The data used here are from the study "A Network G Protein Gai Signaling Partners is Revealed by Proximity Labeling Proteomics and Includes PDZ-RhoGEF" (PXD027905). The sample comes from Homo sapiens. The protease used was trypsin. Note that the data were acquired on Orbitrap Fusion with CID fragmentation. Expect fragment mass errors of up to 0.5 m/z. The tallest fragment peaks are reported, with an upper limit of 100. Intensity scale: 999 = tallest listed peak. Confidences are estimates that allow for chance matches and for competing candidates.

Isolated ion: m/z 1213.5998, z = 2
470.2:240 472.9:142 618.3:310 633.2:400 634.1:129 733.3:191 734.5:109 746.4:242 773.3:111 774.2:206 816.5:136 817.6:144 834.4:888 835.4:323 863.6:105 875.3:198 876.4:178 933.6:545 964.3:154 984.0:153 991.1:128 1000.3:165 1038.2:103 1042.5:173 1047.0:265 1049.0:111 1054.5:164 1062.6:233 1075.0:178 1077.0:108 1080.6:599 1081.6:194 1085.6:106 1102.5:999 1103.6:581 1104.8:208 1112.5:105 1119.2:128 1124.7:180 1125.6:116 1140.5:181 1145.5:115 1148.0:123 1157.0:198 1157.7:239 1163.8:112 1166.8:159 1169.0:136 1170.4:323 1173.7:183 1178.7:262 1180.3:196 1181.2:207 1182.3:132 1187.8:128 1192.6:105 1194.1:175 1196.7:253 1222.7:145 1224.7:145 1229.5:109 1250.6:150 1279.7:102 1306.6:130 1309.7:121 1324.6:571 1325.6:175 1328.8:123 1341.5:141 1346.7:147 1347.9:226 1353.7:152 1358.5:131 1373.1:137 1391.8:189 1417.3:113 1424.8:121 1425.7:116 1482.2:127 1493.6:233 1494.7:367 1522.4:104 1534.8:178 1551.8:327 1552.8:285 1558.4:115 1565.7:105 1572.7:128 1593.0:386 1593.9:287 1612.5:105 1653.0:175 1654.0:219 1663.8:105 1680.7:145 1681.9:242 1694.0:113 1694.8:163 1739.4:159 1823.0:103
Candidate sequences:
1. (ac)-ADQLYLENIDEFVTDQNK(tmt) (99%)
Molecular formula: C104[13C]4H165N24[15N]O38
Mass error: -0.1 ppm
Share of listed intensity explained: 41%
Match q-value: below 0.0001
Protein: DNA polymerase delta subunit 3 (POLD3, Q15054)
Location: 2-19
Organism: Homo sapiens
Residues the ladder does not order: D2-L4, N8-I9, D10-E11, Q16-K18
Peak assignments: 470.2: b4, 618.3: y3, 633.2: b5, 634.1: b5 13C, 733.3: y4, 734.5: y4 13C, 746.4: b6, 834.4: y5, 835.4: y5 13C, 875.3: b7, 933.6: y6, 1080.6: y7, 1081.6: y7 13C, 1102.5: b9, 1103.6: b9 13C, 1157.0: y17 2+, 1192.6: y8-NH3, 1306.6: y9-H2O, 1324.6: y9, 1325.6: y9 13C, 1346.7: b11, 1493.6: b12, 1551.8: y11, 1552.8: y11 13C, 1663.8: y12-NH3, 1680.7: y12